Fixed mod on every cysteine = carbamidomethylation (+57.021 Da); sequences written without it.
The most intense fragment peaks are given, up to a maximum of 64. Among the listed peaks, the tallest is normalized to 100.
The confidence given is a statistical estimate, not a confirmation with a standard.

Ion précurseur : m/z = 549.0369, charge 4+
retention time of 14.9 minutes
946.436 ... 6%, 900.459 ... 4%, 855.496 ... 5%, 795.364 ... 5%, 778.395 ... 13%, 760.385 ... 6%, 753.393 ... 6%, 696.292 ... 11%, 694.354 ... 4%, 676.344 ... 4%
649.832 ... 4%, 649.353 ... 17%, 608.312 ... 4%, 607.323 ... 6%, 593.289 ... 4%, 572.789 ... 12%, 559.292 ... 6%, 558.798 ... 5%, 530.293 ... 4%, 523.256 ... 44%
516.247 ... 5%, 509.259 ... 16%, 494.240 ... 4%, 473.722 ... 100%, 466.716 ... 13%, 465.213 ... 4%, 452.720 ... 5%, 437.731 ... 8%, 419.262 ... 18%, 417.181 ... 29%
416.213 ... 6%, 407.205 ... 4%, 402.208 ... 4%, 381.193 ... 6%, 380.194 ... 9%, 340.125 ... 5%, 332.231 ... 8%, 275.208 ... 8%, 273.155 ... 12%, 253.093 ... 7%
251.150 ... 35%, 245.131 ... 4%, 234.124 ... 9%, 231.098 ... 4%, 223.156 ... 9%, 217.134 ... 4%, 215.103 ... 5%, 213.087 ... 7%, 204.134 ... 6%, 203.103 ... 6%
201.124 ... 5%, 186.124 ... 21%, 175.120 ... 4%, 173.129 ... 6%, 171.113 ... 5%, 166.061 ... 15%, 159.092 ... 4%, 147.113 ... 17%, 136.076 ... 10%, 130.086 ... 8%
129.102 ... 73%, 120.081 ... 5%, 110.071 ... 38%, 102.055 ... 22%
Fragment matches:
102.055	immonium E
110.071	immonium H
129.102	y1-H2O
130.086	y1-NH3
147.113	y1
171.113	VA internal
173.129	LS-CO internal
186.124	GK internal
201.124	LS internal
203.103	ET-CO internal
213.087	ET-H2O internal
215.103	DV internal
223.156	a2
231.098	ET internal
251.150	b2
253.093	HD internal
273.155	SGK internal
275.208	y2
332.231	y3
340.125	SHD internal
380.194	b3
381.193	y7-NH3^2
407.205	b7-H2O^2
416.213	b7^2
419.262	y4
465.213	b8-NH3^2
473.722	b8^2
494.240	b4
523.256	b9^2
530.293	y5-H2O
572.789	b10^2
607.323	b5
608.312	b11^2
649.353	y6
649.832	b12-H2O^2
676.344	b6-H2O
694.354	b6
760.385	y7-H2O
778.395	y7
946.436	b8
Rank 1: LHENLSHDVVATVETESGKK
Conf.: 99%
Other possibilities: -
Modifications: none
Molecular formula: C93H153N27O34
Error: +5.1 ppm
Explained intensity: 75%
Bond coverage: 16 of 19
Source protein: Voltage-dependent anion channel protein 2 (CLF_102045, H2KPI5)
Location: 88-107
Protein's organism: Clonorchis sinensis
Observed mass: 2192.118 Da
Order not fixed by the main ion series: L1-H2, T12-V13, T15-E16

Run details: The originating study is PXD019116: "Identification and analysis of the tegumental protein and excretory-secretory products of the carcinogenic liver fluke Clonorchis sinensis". The study's record names Rattus norvegicus and Clonorchis sinensis. Sample conditions: time: adult stage. Digestion enzyme: trypsin. The instrument was LTQ Orbitrap Elite.